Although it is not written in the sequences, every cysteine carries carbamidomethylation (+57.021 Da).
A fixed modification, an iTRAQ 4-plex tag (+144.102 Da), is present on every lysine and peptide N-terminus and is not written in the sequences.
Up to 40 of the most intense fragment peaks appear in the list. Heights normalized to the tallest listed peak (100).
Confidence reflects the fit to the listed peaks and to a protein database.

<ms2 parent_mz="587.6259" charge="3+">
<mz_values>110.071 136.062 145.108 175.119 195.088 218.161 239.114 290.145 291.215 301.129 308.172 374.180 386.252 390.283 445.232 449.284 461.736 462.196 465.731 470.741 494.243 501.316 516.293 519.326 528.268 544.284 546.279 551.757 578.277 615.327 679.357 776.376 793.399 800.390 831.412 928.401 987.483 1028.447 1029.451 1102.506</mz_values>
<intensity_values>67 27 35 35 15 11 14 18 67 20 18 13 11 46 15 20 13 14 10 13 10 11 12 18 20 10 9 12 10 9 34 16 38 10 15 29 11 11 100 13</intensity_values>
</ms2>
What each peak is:
ion	m/z
y_1 +K	291.215
y_2 +V	390.283
y_3 +E	519.326
y_4 +C	679.357
y_5 +N	793.399
y_6^2+ +H	465.731
y_7 +G	987.483
y_7^2+	494.243
y_8 +N(deam)	1102.506
y_8^2+	551.757
b_1 +Y	308.172
b_2 +H	445.232
b_3 +T	546.279
b_6 +IN(deam)G	831.412
y_3-18	501.316
y_5-17	776.376
b_3-18	528.268
int GH	195.088
int HT	239.114
immonium H	110.071
intact tag	145.108
Ranked matches:
1) YHTIN(deam)GHNCEVK	99%
Explained intensity: 56%; Cleavages seen: 11 of 11; Residues the ladder does not order: none

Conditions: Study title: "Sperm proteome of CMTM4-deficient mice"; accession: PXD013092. Origin (species): Mus musculus. Conditions of this sample: material: sperm; itraq mix: Cmtm4 knockout and wild type. Peptides were produced with trypsin as the protease. The instrument used was Q Exactive.